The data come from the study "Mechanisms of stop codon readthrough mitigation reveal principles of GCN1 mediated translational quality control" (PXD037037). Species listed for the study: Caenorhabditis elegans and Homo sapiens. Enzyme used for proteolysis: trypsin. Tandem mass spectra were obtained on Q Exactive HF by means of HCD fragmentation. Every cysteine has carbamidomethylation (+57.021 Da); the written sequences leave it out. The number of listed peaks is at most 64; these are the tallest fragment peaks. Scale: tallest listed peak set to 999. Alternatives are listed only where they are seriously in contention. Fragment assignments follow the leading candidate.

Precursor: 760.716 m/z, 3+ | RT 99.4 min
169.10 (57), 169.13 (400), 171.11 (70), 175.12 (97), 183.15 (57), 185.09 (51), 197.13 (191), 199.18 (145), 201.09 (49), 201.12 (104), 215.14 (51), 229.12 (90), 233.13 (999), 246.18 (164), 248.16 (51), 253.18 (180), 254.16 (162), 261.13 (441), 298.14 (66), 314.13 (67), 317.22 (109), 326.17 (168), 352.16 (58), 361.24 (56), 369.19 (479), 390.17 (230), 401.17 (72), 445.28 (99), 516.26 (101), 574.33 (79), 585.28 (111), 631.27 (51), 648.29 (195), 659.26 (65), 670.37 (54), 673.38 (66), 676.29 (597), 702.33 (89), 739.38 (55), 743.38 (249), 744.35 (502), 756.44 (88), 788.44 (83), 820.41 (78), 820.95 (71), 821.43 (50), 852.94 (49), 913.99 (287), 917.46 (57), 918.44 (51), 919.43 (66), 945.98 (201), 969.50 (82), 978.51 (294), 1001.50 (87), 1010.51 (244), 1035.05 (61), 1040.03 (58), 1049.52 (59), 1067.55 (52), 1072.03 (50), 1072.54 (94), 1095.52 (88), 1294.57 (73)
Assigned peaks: 197.13 = b2-64 | 233.13 = a2 | 246.18 = y2 | 261.13 = b2 | 317.22 = y3 | 326.17 = b3-64 | 390.17 = b3 | 445.28 = y4 | 516.26 = y9-18(2+) | 574.33 = y5 | 673.38 = y6 | 739.38 = prec-64(3+) | 788.44 = y14(2+) | 820.41 = y7 | 820.95 = y15-64(2+) | 852.94 = y15(2+) | 913.99 = y17-64(2+) | 917.46 = y16(2+) | 918.44 = b16(2+) | 945.98 = y17(2+) | 978.51 = y18-64(2+) | 1001.50 = y18-18(2+) | 1010.51 = y18(2+) | 1049.52 = y9
Candidates, best first:
1) M[+15.9949]LEGEETRVGLTQM[+15.9949]VEQAVK | confident, 99%
Elemental formula: C94H162N26O35S2 | Calculated mass: 2279.1137 Da | Intensity explained: 46% | Bond coverage: 12 of 19 | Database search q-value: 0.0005 | Protein: Intermediate filament protein ifb-1 (ifb-1, Q19289) | Protein positions: 425-444 | Organism: Caenorhabditis elegans | Order not fixed by the main ion series: M1-L2, T7-L11, T12-Q13, V19-K20